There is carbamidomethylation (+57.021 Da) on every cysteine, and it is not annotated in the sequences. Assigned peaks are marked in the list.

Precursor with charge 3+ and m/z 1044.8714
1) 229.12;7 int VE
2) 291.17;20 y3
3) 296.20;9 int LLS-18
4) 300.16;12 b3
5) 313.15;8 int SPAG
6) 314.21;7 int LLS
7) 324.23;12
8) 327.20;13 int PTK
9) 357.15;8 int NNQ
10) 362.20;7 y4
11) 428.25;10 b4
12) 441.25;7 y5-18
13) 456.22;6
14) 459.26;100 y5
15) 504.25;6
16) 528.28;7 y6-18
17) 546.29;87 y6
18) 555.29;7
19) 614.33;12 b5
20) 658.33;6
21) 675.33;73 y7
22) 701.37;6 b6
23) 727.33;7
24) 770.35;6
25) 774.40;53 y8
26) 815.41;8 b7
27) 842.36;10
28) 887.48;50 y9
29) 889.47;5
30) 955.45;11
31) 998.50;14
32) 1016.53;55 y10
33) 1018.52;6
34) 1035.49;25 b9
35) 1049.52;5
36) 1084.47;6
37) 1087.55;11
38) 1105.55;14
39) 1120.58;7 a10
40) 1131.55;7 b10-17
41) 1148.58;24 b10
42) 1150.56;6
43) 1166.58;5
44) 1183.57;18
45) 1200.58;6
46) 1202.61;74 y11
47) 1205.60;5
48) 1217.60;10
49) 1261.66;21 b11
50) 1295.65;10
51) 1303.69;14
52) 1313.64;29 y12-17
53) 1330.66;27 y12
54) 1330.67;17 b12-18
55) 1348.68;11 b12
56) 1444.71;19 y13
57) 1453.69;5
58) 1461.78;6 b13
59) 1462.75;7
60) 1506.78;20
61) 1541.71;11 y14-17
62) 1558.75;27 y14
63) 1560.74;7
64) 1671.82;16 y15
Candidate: TPTKWSNGYLLSLLNNQWELVESPAGSK
Chance of being right: 0.99
Modified residues: none
Chemical formula: C142H218N36O44
Precursor mass error: -0.1 ppm
Protein: Catalase-peroxidase (katG, A0AA44WD45)
Protein positions: 361-388
Organism: Verticillium dahliae
Precursor neutral mass: 3131.592 Da
Order taken from the database: T1-T3, G8-Y9, G26-K28

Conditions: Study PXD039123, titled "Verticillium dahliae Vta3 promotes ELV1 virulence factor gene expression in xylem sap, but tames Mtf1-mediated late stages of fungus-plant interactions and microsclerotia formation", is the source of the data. Organism(s): Verticillium dahliae JR2. Sample details: strain: JR2; material: mycelium; medium: potato dextrose medium; time: 5 days growth; extract: GFP-Trap pull-down eluate. Digestion enzyme: trypsin. Acquired on Q Exactive HF. These are deconvoluted peaks, so an ion of higher charge, the precursor included, can appear at its 1+ m/z.